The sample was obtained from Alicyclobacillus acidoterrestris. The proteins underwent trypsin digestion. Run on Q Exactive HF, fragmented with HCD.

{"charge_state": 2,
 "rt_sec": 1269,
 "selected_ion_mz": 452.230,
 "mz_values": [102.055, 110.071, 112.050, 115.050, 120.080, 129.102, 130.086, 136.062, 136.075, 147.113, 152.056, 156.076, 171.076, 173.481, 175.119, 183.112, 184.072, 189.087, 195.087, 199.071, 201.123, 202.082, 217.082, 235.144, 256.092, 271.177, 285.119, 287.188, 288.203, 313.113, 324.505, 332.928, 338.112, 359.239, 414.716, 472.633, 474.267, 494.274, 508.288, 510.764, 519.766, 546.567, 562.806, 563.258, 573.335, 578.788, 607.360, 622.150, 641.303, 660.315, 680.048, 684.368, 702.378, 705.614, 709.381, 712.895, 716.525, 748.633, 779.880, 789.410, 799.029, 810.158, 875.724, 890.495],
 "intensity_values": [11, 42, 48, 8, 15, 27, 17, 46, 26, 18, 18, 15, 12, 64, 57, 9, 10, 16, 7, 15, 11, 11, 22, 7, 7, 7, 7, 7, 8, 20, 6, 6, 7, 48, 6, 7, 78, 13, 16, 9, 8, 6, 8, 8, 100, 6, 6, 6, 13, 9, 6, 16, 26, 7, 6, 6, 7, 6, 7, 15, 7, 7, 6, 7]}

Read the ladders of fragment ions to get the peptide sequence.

Precursor neutral mass is 902.445 Da (m/z 452.230, charge state 2+).

y ions in order from the C-terminus, measured from water plus a proton (19.018):
y1 175.119: +156.101 = R
y2 288.203: +113.084 = L/I
y3 359.239: +71.036 = A
y4 474.267: +115.028 = D
y5 573.335: +99.068 = V
y6 702.378: +129.043 = E
y7 789.410: +87.032 = S
Final y -> MH+: 114.04 = a gap consistent with N, or G + G

b fragments, read from the N-terminus, starting with one proton (1.007):
b 115.050: +114.043 = a gap consistent with N, or G + G
b 202.082: +87.032 = S

Combined: (114.043 Da)SEVDALR. These steps give only the mass of each gap. Read L as L or I.

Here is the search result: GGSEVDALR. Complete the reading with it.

114.043 Da is GG, whose residues add up to 114.043.
Peptide mass: 902.446 Da (calculated).

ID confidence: near certain
Annotated peaks:
102.055  immonium E
115.050  b2+
175.119  y1+
184.072  b3-H2O+
202.082  b3+
271.177  y2-NH3+
288.203  y2+
313.113  b4-H2O+
359.239  y3+
414.716  y8-H2O++
474.267  y4+
573.335  y5+
684.368  y6-H2O+
702.378  y6+
789.410  y7+